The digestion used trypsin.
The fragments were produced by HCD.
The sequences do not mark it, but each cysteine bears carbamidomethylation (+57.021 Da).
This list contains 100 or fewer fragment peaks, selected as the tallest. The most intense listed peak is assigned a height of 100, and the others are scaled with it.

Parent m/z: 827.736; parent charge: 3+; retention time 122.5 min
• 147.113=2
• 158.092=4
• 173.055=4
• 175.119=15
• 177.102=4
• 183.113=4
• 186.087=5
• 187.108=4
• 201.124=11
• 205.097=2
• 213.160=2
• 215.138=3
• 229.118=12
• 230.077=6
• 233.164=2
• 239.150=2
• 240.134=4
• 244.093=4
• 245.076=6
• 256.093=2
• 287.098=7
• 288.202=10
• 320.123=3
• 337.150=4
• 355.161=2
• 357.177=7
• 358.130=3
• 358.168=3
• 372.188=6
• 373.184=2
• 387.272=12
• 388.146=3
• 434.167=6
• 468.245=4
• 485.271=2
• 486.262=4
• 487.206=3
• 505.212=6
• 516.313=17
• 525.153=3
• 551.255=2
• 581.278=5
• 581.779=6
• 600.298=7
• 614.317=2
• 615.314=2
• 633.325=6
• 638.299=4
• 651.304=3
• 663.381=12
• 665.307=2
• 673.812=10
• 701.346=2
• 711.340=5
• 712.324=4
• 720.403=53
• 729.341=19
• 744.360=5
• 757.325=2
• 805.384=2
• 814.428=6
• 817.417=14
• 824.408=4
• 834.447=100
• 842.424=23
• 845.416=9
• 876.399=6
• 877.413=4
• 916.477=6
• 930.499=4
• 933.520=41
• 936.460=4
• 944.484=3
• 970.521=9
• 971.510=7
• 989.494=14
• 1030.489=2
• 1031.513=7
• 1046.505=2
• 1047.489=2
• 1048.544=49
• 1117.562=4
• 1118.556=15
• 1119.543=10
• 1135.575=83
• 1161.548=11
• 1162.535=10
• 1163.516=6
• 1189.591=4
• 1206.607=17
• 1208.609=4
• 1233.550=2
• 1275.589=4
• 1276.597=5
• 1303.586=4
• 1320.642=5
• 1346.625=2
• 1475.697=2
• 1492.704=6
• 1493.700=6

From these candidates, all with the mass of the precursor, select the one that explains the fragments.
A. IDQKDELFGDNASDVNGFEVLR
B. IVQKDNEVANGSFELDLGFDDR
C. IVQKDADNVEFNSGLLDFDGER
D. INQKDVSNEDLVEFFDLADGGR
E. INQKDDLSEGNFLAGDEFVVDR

Candidate A.

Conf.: secure, 99%
Annotated peaks: y_7 = 834.447, y_10 = 1135.575, y_6 = 720.403, y_9 = 1048.544, y_8 = 933.520, b_7 = 842.424, b_6 = 729.341, y_11 = 1206.607, y_4 = 516.313, y_1 = 175.119, y_10-17 = 1118.556, b_8 = 989.494, y_7-17 = 817.417, y_3 = 387.272, b_2 = 229.118, y_5 = 663.381, a_2 = 201.124, b_10 = 1161.548, b_12(2+) = 673.812, y_2 = 288.202, int(GDN) = 287.098, y_9-17 = 1031.513, b_3 = 357.177, b_5 = 600.298, int(FGDN) = 434.167, int(DE) = 245.076, y_8-17 = 916.477, y_14 iso1 = 1493.700, a_7 = 814.428, int(DQK) = 372.188, b_10(2+) iso1 = 581.779, y_14 = 1492.704, int(DN) = 230.077, y_12 = 1320.642, int(NA) = 186.087, b_6-18 = 711.340, b_10(2+) = 581.278, b_11 iso1 = 1276.597, y_10-18 = 1117.562, b_6-17 = 712.324, int(DQ) = 244.093, y_11-17 = 1189.591, b_11 = 1275.589, b_11(2+) = 638.299, y_1-17 = 158.092, int(GD) = 173.055, b_7-18 = 824.408, b_4-17 = 468.245, int(FG-28) = 177.102, int(FGD) = 320.123, int(DNAS) = 388.146, b_4 = 485.271, int(VL) = 213.160, a_6 = 701.346, b_12 = 1346.625, b_9 = 1046.505, b_12-17(2+) = 665.307, int(FG) = 205.097